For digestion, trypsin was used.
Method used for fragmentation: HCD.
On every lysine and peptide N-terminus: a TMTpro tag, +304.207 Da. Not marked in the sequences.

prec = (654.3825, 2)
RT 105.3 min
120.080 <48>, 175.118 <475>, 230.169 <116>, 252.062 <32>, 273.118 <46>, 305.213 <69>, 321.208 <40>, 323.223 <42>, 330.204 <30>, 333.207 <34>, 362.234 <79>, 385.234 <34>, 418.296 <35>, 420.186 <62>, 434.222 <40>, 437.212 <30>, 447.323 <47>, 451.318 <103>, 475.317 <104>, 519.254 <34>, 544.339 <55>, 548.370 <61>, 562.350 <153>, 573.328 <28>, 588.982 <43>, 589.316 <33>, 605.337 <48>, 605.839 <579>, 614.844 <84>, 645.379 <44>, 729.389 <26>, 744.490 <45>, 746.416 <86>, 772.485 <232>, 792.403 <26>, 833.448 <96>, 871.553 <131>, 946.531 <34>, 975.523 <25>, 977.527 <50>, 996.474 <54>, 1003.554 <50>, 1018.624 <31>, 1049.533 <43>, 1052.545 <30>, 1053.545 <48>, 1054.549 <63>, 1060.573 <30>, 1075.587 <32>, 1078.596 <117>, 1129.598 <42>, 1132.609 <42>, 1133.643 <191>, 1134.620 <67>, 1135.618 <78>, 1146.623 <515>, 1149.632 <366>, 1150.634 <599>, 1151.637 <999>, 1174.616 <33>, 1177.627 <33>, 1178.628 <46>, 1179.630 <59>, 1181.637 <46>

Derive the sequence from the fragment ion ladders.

The uncharged mass of the precursor at m/z 654.3825 (2+) is 1306.750 Da.

The y ions, taken from the C-terminus, build up from water plus a proton (19.018):
y1 175.118: +156.100 = R
y3 437.212: +262.094 = possibly D + F, or M + M
y 746.416: +309.204 = an unassigned stretch
y 833.448: +87.032 = S
y 946.531: +113.083 = L/I
Gap from the last y ion to MH+: 361.23 = G with the terminal +304.21

Series: b; read from: N-terminus; start: a proton (1.007):
b1 362.234: +361.227 = G with the terminal +304.21
b2 475.317: +113.083 = L/I
b3 562.350: +87.033 = S
b5 772.485: +210.135 = possibly L/I + P
b6 871.553: +99.068 = V
b7 1018.624: +147.071 = F
b8 1133.643: +115.019 = D
Interval from the last b ion to the full peptide (MH+ less H2O): 156.10 = R

These steps get as far as GLS{210.135}VFDR, leaving the gaps open. I and L are not distinguished.

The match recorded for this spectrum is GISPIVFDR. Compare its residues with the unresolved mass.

210.135 Da is PI, whose residues add up to 210.137.
Peptide mass: 1306.757 Da (calculated).

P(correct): 99%
Annotation: [(175.118, "y1"), (437.212, "y3"), (746.416, "y6"), (833.448, "y7"), (946.531, "y8"), (362.234, "b1"), (475.317, "b2"), (562.350, "b3"), (772.485, "b5"), (871.553, "b6"), (1018.624, "b7"), (1133.643, "b8"), (273.118, "y2-NH3"), (420.186, "y3-NH3"), (519.254, "y4-NH3"), (729.389, "y6-NH3"), (544.339, "b3-H2O"), (447.323, "a2"), (744.490, "a5"), (645.379, "parent-H2O^2"), (120.080, "immonium F"), (305.213, "cleaved tag")]